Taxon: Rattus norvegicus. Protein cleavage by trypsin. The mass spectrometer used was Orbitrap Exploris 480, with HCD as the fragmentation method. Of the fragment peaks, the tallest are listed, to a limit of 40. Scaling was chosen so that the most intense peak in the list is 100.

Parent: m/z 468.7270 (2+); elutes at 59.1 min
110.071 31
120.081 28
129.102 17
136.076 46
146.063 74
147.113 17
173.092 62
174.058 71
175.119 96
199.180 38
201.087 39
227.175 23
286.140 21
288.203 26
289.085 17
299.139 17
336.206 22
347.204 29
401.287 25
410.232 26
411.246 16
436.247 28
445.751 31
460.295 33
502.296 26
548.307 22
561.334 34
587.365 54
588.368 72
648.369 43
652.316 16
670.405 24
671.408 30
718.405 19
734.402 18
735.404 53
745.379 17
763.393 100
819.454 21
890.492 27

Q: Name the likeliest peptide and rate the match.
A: [Acetyl]-MDSTLTAR (99%)

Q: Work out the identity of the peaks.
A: 175.12 y1, 347.20 y3, 561.33 y5, 648.37 y6, 763.39 y7, 174.06 b1, 289.09 b2, 745.38 y7-H2O, 146.06 a1
Probable co-eluting peptide: DGILLATGLHVHR (3+), giving 286.14 b3, 411.25 y3, 548.31 y4, 718.41 y6, 819.45 y7, 890.49 y8